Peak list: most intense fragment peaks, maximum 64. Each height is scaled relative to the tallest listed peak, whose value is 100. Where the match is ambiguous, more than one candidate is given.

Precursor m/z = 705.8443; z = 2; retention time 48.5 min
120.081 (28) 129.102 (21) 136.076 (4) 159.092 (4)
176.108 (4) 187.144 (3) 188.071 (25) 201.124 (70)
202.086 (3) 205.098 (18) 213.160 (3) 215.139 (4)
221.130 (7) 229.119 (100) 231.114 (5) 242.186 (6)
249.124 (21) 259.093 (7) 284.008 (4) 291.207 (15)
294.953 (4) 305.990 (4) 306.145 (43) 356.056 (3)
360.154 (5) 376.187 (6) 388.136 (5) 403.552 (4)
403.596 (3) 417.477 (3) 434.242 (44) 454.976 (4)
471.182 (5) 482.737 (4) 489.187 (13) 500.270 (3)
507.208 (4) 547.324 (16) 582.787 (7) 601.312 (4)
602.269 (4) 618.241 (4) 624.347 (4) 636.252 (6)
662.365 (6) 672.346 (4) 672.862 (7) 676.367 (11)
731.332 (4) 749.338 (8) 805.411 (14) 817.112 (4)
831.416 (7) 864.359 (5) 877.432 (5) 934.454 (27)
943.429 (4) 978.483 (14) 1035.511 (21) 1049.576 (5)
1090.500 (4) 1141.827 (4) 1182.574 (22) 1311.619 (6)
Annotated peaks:
ion	m/z
y1 +W	205.098
y2 +T	306.145
y3 +K	434.242
y4 +I	547.324
y5 +E	676.367
y6 +E	805.411
y7 +E	934.454
y8 +T	1035.511
y9 +F	1182.574
y10 +E	1311.619
b2 +VE	229.119
b3 +F	376.187
b7	864.359
y9-18^2+	582.787
a2	201.124
FT-28 internal	221.130
FT-18 internal	231.114
IK internal	242.186
FT internal	249.124
EE internal	259.093
EEE internal	388.136
TEEE internal	489.187
EEIK internal	500.270
EFTE internal	507.208
imm F	120.081
imm W	159.092
Possible peptides: {"VEFTEEEIKTW": "99%"}
PTMs: none
Elemental formula: C65H95N13O22
Monoisotopic mass: 1409.6715 Da
Error: +1.8 ppm
Intensity explained: 70%

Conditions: This sample is of Homo sapiens origin. The fragmentation method was HCD.